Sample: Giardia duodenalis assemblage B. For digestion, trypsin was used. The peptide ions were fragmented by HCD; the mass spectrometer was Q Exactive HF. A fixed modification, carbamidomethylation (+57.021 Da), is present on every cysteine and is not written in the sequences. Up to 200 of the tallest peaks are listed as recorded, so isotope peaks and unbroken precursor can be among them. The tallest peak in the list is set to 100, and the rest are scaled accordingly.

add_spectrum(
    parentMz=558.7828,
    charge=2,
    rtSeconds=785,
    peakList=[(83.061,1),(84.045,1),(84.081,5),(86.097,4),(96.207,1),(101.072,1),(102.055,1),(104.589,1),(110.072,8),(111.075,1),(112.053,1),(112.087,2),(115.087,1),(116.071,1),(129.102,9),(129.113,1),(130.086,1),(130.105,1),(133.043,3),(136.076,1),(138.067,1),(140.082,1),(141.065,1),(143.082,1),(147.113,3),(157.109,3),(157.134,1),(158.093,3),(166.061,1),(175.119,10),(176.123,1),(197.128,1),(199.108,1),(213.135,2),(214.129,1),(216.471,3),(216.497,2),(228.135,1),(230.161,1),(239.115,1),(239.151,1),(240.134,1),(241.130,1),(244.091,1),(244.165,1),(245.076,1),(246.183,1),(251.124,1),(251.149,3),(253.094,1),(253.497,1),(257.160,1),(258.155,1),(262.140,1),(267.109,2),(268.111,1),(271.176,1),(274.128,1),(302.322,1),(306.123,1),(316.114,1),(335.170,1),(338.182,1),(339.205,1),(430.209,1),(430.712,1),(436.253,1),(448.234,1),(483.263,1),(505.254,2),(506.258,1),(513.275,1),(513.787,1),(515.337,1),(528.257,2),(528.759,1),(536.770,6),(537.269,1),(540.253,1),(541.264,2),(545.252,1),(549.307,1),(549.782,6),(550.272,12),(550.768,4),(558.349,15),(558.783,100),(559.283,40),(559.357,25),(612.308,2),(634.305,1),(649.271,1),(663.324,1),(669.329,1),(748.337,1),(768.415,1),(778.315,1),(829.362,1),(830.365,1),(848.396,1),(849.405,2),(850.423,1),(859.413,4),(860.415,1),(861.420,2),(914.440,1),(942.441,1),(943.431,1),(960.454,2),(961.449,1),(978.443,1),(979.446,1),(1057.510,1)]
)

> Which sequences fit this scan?
RTPQEGCLR, very high, 99%

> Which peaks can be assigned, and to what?
immonium E-H2O (84.045), immonium L/I (86.097), immonium Q (101.072), immonium E (102.055), immonium R-NH3 (112.087), a1 (129.113), immonium C(cam) (133.043), y1-H2O (157.109), y1-NH3 (158.093), y1 (175.119), y1 isotope (176.123), a2 (230.161), b2-NH3 (241.130), b2 (258.155), y2-NH3 (271.176), b6++ (335.170), b3-NH3 (338.182), y7++ (430.209), y7++ isotope (430.712), y3 (448.234), b4 (483.263), y4 (505.254), y4 isotope (506.258), parent-H2O++ (549.782), parent-NH3++ (550.272), parent-NH3++ isotope (550.768), parent++ (558.783), parent++ isotope (559.283), b5 (612.308), y5 (634.305), b6 (669.329), b7 (829.362), b7 isotope (830.365), y7 (859.413), y7 isotope (860.415), b8 (942.441), y8-NH3 (943.431), y8 (960.454), y8 isotope (961.449)

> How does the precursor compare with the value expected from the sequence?
The m/z should be 558.7826 in theory, so the error is +0.4 ppm.

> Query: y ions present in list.
y1, y3, y4, y5, y7 and y8.

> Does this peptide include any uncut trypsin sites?
Missed cleavages: 1; C-terminal to R1.